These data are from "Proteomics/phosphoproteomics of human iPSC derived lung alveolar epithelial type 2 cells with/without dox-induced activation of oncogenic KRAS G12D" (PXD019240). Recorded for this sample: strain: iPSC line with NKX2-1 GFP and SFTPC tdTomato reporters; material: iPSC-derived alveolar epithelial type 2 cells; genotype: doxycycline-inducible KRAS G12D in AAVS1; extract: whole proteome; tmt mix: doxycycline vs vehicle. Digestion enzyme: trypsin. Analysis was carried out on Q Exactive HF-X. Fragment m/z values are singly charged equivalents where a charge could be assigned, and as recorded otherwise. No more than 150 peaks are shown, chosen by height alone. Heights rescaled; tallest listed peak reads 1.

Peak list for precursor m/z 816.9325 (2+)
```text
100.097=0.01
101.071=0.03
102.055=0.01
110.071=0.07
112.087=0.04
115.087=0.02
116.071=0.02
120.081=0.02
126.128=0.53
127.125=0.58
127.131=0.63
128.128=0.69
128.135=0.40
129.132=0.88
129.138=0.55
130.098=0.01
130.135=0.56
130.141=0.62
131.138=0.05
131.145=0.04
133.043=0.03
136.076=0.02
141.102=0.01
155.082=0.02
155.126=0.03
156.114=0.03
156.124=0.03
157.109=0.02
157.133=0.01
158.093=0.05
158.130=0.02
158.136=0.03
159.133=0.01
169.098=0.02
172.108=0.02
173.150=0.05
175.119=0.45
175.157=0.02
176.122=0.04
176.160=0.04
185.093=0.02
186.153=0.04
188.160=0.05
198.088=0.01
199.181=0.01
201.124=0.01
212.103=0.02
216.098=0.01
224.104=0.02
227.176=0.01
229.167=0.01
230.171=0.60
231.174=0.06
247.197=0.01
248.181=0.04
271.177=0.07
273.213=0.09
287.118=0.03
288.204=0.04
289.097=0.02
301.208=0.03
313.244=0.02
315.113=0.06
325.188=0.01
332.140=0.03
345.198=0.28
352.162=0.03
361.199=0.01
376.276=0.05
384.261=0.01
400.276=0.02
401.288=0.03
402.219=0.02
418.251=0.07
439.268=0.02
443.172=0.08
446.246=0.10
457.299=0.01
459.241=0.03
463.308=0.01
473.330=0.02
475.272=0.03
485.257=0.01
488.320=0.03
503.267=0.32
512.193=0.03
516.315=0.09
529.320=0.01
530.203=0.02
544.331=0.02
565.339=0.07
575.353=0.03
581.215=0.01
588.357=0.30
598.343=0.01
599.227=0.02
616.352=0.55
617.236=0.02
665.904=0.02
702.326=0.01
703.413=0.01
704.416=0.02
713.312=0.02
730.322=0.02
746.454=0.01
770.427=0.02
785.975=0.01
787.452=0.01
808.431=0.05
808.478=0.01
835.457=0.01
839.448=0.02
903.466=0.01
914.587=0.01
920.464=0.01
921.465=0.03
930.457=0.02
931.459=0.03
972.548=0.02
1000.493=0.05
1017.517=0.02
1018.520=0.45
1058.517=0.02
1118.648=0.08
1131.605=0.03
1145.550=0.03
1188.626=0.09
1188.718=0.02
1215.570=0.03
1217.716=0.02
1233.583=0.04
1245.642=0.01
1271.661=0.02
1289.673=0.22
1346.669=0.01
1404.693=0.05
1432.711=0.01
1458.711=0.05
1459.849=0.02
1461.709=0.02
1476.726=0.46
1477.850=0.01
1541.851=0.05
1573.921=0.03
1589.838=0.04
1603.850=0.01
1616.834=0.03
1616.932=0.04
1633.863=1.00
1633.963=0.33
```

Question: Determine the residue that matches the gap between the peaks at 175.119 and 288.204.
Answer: It works out to 113.085, which fits leucine or isoleucine (L/I) (residue mass 113.084).

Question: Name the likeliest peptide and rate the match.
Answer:
- (+229.16)-DTGLPGC(+57.02)QSSLLR 99%

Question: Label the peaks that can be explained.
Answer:
101.071: imm Q
112.087: imm R-NH3
126.128: reporter ion
127.125: reporter ion
127.131: reporter ion
128.128: reporter ion
128.135: reporter ion
129.132: reporter ion
129.138: reporter ion
130.135: reporter ion
130.141: reporter ion
131.138: reporter ion
131.145: reporter ion
133.043: imm C(cam)
157.109: y1-H2O
158.093: y1-NH3
175.119: y1
176.122: y1 isotope
230.171: intact tag
231.174: intact tag isotope
271.177: y2-NH3
288.204: y2
315.113: int(PGC(+57.02))
325.188: int(GLPG)
345.198: b1
384.261: y3-NH3
401.288: y3
418.251: a2
443.172: int(PGC(+57.02)Q)
446.246: b2
475.272: a3
485.257: b3-H2O
488.320: y4
503.267: b3
530.203: int(PGC(+57.02)QS)
575.353: y5
588.357: a4
598.343: b4-H2O
616.352: b4
617.236: int(PGC(+57.02)QSS)
703.413: y6
770.427: b6
920.464: y8
930.457: b7
1000.493: y9-NH3
1017.517: y9
1058.517: b8
1145.550: b9

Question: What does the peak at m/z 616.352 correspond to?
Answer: The peak at m/z 616.352 is b4: the first 4 residues (DTGL), charge 1+.